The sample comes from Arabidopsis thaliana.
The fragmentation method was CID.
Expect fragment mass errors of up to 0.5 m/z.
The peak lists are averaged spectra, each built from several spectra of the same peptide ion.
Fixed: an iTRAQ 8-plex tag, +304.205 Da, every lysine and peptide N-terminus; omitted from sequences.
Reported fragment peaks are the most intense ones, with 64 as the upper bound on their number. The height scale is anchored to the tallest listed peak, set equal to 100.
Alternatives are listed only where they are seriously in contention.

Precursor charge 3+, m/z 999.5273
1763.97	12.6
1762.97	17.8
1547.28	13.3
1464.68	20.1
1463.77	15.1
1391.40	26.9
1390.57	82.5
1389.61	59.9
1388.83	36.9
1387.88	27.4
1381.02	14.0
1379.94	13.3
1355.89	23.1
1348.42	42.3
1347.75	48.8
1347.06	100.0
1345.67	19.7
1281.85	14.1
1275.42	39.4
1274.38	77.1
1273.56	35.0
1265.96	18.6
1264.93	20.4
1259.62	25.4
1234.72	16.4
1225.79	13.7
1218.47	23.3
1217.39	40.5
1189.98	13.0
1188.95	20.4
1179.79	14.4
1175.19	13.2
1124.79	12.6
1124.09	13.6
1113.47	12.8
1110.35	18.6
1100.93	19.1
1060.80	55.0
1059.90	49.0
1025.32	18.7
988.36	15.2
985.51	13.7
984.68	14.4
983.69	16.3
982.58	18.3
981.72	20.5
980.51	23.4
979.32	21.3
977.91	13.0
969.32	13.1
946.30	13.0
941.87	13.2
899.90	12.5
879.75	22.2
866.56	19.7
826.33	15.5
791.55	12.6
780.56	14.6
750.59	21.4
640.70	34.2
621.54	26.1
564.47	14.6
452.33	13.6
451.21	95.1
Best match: TQAWSDEDLLDALNQLEEGLK (firm)
Mods: only the fixed ones
Calculated mass: 2995.5600 Da
Protein match: V-type proton ATPase subunit H (VHA-H, Q9LX65)
Position in protein: 293-313
Taxon: Arabidopsis thaliana
Annotated peaks: {"y1": 451.21, "y1 13C": 452.33, "y2": 564.47, "y3": 621.54, "y4": 750.59, "b4": 791.55, "y5": 879.75, "b16^2": 1059.90, "b17^2": 1124.09, "b18-18^2": 1179.79, "b18^2": 1188.95, "b19^2": 1217.39, "y8": 1234.72, "b20-18^2": 1264.93, "b20^2": 1273.56, "y9": 1347.75, "b10": 1463.77, "b13": 1762.97, "b13 13C": 1763.97}